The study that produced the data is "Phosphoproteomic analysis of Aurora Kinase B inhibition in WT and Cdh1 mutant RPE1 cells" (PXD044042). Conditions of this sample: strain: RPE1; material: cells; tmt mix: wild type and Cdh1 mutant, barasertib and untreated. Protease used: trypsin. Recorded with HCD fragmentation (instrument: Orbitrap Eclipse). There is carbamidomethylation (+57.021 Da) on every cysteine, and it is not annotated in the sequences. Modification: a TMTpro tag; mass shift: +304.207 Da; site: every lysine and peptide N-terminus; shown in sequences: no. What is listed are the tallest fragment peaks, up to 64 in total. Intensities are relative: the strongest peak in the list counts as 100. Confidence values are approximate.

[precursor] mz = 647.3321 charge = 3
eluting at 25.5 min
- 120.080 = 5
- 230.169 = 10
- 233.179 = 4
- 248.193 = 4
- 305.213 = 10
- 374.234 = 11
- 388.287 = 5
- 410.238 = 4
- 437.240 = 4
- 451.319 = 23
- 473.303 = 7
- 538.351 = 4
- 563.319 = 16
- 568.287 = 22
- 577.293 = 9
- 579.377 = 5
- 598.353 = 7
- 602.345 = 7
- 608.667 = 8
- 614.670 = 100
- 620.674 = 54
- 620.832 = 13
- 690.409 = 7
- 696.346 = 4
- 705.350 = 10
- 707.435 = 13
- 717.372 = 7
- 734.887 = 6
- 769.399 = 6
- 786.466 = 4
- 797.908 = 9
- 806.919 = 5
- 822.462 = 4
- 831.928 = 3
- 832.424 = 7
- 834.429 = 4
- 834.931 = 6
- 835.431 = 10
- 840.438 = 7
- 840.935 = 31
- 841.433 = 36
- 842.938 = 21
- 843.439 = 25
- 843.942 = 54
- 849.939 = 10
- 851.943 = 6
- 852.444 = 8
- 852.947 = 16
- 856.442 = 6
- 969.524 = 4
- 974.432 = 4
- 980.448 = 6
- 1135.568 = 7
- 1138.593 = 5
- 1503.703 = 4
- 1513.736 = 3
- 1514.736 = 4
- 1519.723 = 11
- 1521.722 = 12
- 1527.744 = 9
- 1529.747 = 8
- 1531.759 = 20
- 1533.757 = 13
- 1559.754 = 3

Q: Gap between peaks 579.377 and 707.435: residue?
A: The spacing comes out at 128.058. That corresponds to glutamine (Q), residue mass 128.059.

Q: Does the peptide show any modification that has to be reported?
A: Yes, the peptide carries phosphorylation on S1.

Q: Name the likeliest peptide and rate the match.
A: S[Phospho]VEDRFDQQK (secure, 99%)

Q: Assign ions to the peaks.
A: parent-H3PO4+++ at 614.670 | y1 at 451.319 | b7-H3PO4++ at 568.287 | y6++ at 563.319 | y7++ at 620.832 | y3 at 707.435 | tag ion at 305.213 | b2-H3PO4 at 473.303 | b3-H3PO4 at 602.345 | b4-H3PO4 at 717.372 | y3-NH3 at 690.409 | b7-H3PO4 at 1135.568 | y9++ at 734.887 | y2 at 579.377 | imm F at 120.080 | y5 at 969.524 | b5-H3PO4++ at 437.240 | y4 at 822.462 | b9-H3PO4++ at 696.346

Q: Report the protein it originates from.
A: Desmoplakin (DSP, P15924), residues 1127 to 1136.

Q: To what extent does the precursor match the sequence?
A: Calculated m/z: 647.3305; error: +2.4 ppm.

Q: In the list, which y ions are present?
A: y1, y2, y3, y4, y5, y6, y7 and y9.

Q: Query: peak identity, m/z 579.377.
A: Ion y2 is the peak at m/z 579.377: the last 2 residues (QK), charge 1+.